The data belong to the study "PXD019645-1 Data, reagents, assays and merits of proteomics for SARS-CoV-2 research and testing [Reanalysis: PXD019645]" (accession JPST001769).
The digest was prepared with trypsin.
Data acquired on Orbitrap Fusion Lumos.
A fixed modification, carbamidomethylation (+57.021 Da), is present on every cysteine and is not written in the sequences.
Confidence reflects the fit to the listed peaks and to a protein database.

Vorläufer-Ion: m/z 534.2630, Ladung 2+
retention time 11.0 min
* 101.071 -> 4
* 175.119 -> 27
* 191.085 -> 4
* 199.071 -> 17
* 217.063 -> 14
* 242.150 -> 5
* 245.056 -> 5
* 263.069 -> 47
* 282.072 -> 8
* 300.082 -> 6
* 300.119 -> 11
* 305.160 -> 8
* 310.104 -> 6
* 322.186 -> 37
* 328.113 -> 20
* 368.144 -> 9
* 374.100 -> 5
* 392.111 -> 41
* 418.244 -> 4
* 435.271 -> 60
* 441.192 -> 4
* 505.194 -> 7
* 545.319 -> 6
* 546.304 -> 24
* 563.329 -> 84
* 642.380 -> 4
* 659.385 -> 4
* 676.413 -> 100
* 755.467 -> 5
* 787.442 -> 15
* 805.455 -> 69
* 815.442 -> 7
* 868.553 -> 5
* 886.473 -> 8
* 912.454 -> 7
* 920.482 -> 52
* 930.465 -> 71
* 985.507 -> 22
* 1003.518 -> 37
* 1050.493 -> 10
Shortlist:
#1 M(ox)DELQLFR | 99%
PTMs: oxidation on M1; Theoretical neutral mass: 1066.5117 Da; Matched intensity: 73%; Cleavages seen: 7 of 7; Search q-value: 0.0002; Neutral mass: 1066.511 Da
Assignments: y1 (175.119); y2 (322.186); y3 (435.271); y4 (563.329); y5 (676.413); y6 (805.455); y7 (920.482); b2 (263.069); b3 (392.111); b4 (505.194); y2-NH3 (305.160); y3-NH3 (418.244); y4-H2O (545.319); y4-NH3 (546.304); y5-NH3 (659.385); y6-H2O (787.442); b2-CH4SO (199.071); b2-H2O (245.056); b3-CH4SO (328.113); b3-H2O (374.100); internal-LQ (242.150); Q immonium (101.071)